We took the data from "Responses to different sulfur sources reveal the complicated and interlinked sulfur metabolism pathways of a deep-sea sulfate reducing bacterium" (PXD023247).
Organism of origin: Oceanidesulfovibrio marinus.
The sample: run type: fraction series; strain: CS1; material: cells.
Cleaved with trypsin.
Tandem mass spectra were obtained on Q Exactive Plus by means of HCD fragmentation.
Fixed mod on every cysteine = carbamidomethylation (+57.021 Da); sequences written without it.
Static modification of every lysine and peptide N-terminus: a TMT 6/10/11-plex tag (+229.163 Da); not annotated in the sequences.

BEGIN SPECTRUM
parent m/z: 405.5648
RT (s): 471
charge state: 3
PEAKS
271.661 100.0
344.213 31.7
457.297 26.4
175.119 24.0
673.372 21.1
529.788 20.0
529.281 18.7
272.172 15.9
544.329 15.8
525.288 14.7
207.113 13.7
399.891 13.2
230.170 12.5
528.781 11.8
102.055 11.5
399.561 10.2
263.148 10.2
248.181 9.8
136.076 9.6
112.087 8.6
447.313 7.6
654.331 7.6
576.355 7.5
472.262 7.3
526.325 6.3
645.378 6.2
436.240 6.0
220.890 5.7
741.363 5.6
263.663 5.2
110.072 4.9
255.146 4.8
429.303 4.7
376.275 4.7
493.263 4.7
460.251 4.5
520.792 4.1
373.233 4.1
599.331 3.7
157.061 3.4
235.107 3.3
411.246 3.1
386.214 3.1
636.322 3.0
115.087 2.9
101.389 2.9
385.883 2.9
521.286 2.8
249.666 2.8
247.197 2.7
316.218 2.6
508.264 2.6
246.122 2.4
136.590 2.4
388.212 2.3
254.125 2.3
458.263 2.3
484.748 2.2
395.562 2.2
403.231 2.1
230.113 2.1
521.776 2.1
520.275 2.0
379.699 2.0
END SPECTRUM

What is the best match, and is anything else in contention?
NLSENRPR
Probability correct: 99%

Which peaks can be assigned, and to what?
[(271.661, "y_4++"), (344.213, "b_1"), (457.297, "b_2"), (175.119, "y_1"), (673.372, "b_4"), (272.172, "y_2"), (544.329, "b_3"), (525.288, "y_4-NH3"), (399.891, "prec-NH3+++"), (230.170, "tag ion"), (102.055, "imm(E)"), (399.561, "prec-H2O+++"), (263.148, "y_4-NH3++"), (112.087, "imm(R-NH3)"), (654.331, "y_5-NH3"), (472.262, "b_6++"), (645.378, "a_4"), (436.240, "y_7++"), (741.363, "y_6-NH3"), (255.146, "y_2-NH3"), (429.303, "a_2"), (520.792, "b_7++"), (411.246, "y_3-NH3"), (316.218, "a_1"), (136.590, "y_2++"), (379.699, "y_6++")]

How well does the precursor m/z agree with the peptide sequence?
Calculated m/z: 405.5650; error: -0.4 ppm.

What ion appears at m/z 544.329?
m/z 544.329 is due to b_3, that is, the first 3 residues (NLS), charge 1+.

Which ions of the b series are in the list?
b1, b2, b3, b4, b6 and b7.